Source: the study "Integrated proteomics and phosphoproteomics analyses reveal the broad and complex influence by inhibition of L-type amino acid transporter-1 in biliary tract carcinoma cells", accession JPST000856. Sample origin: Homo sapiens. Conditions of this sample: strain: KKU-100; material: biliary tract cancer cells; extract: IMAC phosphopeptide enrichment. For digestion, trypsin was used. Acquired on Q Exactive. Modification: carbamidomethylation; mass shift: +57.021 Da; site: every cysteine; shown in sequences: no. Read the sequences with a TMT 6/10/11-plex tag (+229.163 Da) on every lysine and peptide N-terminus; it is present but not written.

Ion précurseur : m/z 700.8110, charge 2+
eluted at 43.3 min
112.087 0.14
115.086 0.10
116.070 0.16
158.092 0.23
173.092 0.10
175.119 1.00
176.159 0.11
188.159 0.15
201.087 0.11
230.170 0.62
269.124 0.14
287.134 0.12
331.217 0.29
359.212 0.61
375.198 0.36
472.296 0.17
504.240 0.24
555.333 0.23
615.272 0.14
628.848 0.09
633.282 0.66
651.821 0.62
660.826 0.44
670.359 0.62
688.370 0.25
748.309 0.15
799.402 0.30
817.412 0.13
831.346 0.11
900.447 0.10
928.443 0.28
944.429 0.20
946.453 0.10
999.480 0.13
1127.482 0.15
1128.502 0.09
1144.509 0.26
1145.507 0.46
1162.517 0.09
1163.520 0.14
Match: ELT(+79.97)DEEAER
Confidence: near certain
Modified residues: phosphorylation on T3
Chemical formula: C51[13C]4H91N13[15N]O26P
Calculated monoisotopic mass: 1399.6071 Da
Error: +0.2 ppm
Matched intensity: 71%
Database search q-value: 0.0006
Protein: Nuclear migration protein nudC (NUDC, Q9Y266)
Location: 106-114
Protein's organism: Homo sapiens
Measured neutral mass: 1399.607 Da
Residues the ladder does not order: A7-E8
Fragment matches:
112.087 → R-NH3 immonium
158.092 → y1-NH3
173.092 → int(EA-CO)
175.119 → y1
201.087 → int(EA)
230.170 → whole tag
287.134 → y2-NH3
331.217 → a1
359.212 → b1
375.198 → y3
472.296 → b2
504.240 → y4
555.333 → b3-H3PO4
615.272 → y5-H2O
633.282 → y5
651.821 → p-H3PO4++
670.359 → b4-H3PO4
748.309 → y6
799.402 → b5-H3PO4
831.346 → y7-H3PO4
928.443 → b6-H3PO4
944.429 → y8-H3PO4
999.480 → b7-H3PO4